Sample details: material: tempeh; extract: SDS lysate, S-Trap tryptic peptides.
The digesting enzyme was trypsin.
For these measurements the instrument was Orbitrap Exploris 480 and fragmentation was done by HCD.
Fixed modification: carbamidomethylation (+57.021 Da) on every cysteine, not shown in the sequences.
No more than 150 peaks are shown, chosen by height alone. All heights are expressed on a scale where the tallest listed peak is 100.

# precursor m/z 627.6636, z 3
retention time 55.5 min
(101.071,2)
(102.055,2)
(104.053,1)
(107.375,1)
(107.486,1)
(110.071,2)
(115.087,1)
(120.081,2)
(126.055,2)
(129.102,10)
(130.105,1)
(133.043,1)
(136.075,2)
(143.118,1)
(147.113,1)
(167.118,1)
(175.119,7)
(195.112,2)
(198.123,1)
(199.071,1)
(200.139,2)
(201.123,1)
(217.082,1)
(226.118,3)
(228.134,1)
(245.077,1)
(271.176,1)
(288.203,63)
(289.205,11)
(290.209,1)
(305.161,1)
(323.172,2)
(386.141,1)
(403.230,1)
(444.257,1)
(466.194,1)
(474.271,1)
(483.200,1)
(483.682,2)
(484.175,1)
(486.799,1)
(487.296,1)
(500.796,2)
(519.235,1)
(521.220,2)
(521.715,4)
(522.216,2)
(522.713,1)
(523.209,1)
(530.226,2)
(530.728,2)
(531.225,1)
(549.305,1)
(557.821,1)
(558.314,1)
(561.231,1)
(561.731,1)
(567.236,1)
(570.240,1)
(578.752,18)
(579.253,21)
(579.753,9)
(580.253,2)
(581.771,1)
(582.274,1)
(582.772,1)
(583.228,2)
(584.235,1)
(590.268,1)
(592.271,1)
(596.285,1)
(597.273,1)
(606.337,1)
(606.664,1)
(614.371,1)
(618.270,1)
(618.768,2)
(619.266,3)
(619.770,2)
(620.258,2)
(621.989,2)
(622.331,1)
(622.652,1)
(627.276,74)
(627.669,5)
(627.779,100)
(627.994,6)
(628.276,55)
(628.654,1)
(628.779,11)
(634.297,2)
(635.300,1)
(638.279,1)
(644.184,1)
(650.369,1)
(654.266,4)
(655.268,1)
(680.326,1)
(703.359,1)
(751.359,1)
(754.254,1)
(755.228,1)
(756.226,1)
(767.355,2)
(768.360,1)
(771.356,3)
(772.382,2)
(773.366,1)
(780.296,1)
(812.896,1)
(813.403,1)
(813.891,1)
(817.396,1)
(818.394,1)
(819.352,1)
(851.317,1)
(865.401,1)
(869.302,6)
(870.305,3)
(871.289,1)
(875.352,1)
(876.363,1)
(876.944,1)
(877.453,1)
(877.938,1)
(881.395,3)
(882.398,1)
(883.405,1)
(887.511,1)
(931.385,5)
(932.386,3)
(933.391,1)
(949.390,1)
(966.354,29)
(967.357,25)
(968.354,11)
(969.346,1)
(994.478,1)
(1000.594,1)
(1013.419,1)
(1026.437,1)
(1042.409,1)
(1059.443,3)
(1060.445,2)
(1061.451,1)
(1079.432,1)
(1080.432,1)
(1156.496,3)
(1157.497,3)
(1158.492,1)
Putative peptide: KKMEKELINLATM[+15.9949]CR
Posterior probability: 90%
Alternative assignments: none found
PTMs: oxidation on M13; Formula: C78H141N23O24S3; Intensity explained: 9%; Cleavages seen: 8 of 14; Order not fixed by the main ion series: M3-L7, T12-C14
Annotated peaks: [(102.055, "imm(E)"), (104.053, "imm(M)"), (129.102, "b2²⁺"), (133.043, "imm(C(cam))"), (175.119, "y1"), (444.257, "b7²⁺"), (500.796, "b8²⁺"), (519.235, "y4-CH4SO"), (549.305, "b9-NH3²⁺"), (557.821, "b9²⁺"), (583.228, "y4"), (584.235, "y4 iso1"), (590.268, "y5-CH4SO"), (614.371, "b10²⁺"), (621.989, "p-NH3³⁺"), (654.266, "y5"), (655.268, "y5 iso1"), (703.359, "y6-CH4SO"), (767.355, "y6"), (768.360, "y6 iso1"), (812.896, "y13²⁺"), (813.403, "y13²⁺ iso1"), (817.396, "y7-CH4SO"), (818.394, "y7-CH4SO iso1"), (876.944, "y14²⁺"), (877.453, "y14²⁺ iso1"), (881.395, "y7"), (882.398, "y7 iso1"), (883.405, "y7 iso2"), (887.511, "b7"), (994.478, "y8"), (1000.594, "b8")]